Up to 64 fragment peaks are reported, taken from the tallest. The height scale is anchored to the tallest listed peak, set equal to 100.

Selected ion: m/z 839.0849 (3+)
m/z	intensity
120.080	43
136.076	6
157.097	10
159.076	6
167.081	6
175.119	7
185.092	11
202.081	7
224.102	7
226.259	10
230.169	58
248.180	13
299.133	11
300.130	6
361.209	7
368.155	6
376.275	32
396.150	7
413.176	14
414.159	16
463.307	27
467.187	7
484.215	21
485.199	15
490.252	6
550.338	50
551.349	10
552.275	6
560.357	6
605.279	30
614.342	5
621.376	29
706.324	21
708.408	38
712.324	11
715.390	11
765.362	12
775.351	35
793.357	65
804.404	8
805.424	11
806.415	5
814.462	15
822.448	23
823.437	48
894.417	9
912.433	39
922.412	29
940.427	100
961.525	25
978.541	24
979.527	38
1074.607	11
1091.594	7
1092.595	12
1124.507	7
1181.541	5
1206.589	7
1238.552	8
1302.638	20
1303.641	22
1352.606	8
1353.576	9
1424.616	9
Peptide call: [+229.1629]-MEDTSFPSGGNAIGVN[+0.9840]SASSK[+229.1629]
P(correct): 0.85
Could also be: [+229.1629]-MEDTSFPSGGN[+0.9840]AIGVNSASSK[+229.1629] (confidence 0.10)
These differ only in where the modification sits.
Mods: a TMT 6/10/11-plex tag on the N-terminus, deamidation on N16 and a TMT 6/10/11-plex tag on K21 | Error: +0.6 ppm | Protein: Protein enabled homolog (ENAH, Q8N8S7) | Protein's organism: Homo sapiens | Observed mass: 2514.233 Da
Explained peaks (first sequence): 120.080 immonium F; 157.097 int GV; 159.076 int SA; 167.081 int PS-H2O; 185.092 int PS; 202.081 int SGG; 230.169 intact tag; 299.133 int PSGG; 300.130 int GGNA; 361.209 b1; 376.275 y1; 413.176 int PSGGN; 463.307 y2; 484.215 int PSGGNA; 490.252 b2; 550.338 y3; 605.279 b3; 621.376 y4; 706.324 b4; 708.408 y5; 765.362 a5; 775.351 b5-H2O; 793.357 b5; 805.424 y6-H2O; 806.415 y6-NH3; 823.437 y6; 912.433 a6; 922.412 b6-H2O; 940.427 b6; 979.527 y8; 1074.607 y9-H2O; 1124.507 b8; 1181.541 b9; 1238.552 b10; 1352.606 b11

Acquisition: Species sampled: Homo sapiens. The protein sample was treated with trypsin for digestion. Note that the data were acquired on Orbitrap Fusion with HCD fragmentation.